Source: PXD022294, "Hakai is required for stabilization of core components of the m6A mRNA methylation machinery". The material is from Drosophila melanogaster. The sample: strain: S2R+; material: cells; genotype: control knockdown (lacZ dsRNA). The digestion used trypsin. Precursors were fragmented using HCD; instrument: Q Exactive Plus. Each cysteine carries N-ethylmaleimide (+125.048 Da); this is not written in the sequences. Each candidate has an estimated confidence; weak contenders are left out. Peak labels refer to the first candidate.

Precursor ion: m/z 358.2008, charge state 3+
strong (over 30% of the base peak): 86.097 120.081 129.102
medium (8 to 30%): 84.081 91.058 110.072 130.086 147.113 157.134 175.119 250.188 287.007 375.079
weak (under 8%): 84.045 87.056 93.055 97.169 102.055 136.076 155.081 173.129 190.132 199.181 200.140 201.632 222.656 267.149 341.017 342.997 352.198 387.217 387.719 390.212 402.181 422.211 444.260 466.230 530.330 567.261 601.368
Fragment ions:
  84.081 K-NH3 immonium
  86.097 L/I immonium
  110.072 H immonium
  120.081 F immonium
  129.102 y1-H2O
  130.086 y1-NH3
  147.113 y1
  352.198 precursor-H2O(3+)
  390.212 b7(2+)
  466.230 y4
Matches: {"RLHSLDGFK": 0.90}
Mods: none
Molecular formula: C48H77N15O13
Monoisotopic mass: 1071.5825 Da
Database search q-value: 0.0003
Protein: PH and SEC7 domain-containing protein (Efa6, E1JIT7)
Location: 1149-1157
Residues whose order the peaks leave open: R1-L5, D6-G7